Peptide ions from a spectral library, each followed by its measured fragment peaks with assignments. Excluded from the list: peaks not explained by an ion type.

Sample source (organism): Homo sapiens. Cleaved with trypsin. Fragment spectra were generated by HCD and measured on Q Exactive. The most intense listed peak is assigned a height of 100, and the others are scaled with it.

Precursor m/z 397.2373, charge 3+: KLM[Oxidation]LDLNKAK
129.102	100	y1-H2O
130.086	20	y1-NH3
147.113	20	y1
195.114	8	b3++
200.139	9	y2-H2O
201.123	10	y2-NH3
218.150	28	y2
225.160	6	b2-NH3
228.134	7	LN internal
229.118	11	LD internal
233.132	10	LM[Oxidation]-CO internal
242.186	5	b2
243.145	15	b4-NH3++
261.127	23	LM[Oxidation] internal
278.676	8	y5-NH3++
287.189	21	y5++
314.182	15	NKA internal
325.223	14	b3-CH4SO
328.234	7	y3-H2O
346.244	28	y3
371.210	7	b3-H2O
372.194	17	b3-NH3
375.904	6	p-CH4SO+++
376.153	12	M[Oxidation]LD internal
389.221	29	b3
391.561	9	p-NH3+++
427.267	9	LNKA internal
442.763	13	y8-CH4SO++
443.261	24	y4-NH3
460.287	64	y4
471.255	6	DLNK internal
474.310	6	a4
474.761	7	y8++
485.279	8	b4-NH3
489.239	7	LM[Oxidation]LD internal
499.305	8	y9-CH4SO++
502.305	17	b4
531.303	8	y9++
553.333	19	b5-CH4SO
556.343	7	y5-NH3
573.370	25	y5
599.321	6	b5-H2O
600.305	19	b5-NH3
617.331	51	b5
671.372	8	y6-NH3
688.397	25	y6
730.415	6	b6
801.481	16	y7
Posterior probability: 99%

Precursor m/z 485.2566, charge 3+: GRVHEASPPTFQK
101.071	13	imm Q
102.055	29	imm E
110.071	35	imm H
120.081	54	imm F
129.102	50	y1-H2O
130.086	25	y1-NH3
131.081	16	AS-CO internal
147.113	30	y1
157.097	12	SP-CO internal
159.076	16	AS internal
185.092	9	SP internal
225.632	37	b4++
257.160	10	y2-H2O
258.144	15	y2-NH3
275.171	10	y2
290.153	100	b5++
310.673	8	y5++
325.672	72	b6++
359.200	51	y6++
360.182	51	b7-H2O++
369.188	39	b7++
408.708	9	b8-H2O++
417.714	14	b8++
422.239	9	y3
443.228	9	PPTF internal
450.256	77	b4
507.759	14	b10-H2O++
516.762	9	b10++
523.287	14	y4
571.287	11	y10++
579.297	21	b5
620.339	82	y5
650.334	21	b6
700.366	9	y6-NH3
709.371	23	a7
717.392	86	y6
719.356	44	b7-H2O
737.367	49	b7
804.424	19	y7
1014.508	9	b10-H2O
Posterior probability: 99%

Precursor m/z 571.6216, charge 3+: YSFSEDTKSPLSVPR
102.055	6	imm E
120.081	40	imm F
136.075	100	imm Y
173.128	6	LS-CO internal
175.119	6	y1
189.087	2	SE-CO internal
201.123	3	LS internal
207.113	14	SF-CO internal
212.139	3	TK-H2O internal
217.082	5	SE internal
223.107	34	a2
230.150	7	TK internal
233.092	4	b2-H2O
235.108	9	SF internal
251.102	16	b2
255.145	6	y2-NH3
272.171	12	y2
322.139	2	SFS internal
332.107	4	SED internal
334.708	6	y6++
371.240	4	y3
380.160	5	b3-H2O
433.152	4	SEDT internal
442.270	3	y8++
458.271	20	y4
479.178	4	FSED internal
492.795	4	y9++
550.308	6	y10++
605.826	4	y11-H2O++
614.830	5	y11++
649.339	3	y12-H2O++
658.345	26	y12++
668.407	55	y6
722.872	3	y13-H2O++
731.879	29	y13++
737.428	4	y7-H2O
755.439	55	y7
766.390	5	y14-H2O++
775.394	31	y14++
883.534	13	y8
984.582	12	y9
1099.607	9	y10
1228.656	3	y11
1315.685	4	y12
Posterior probability: 99%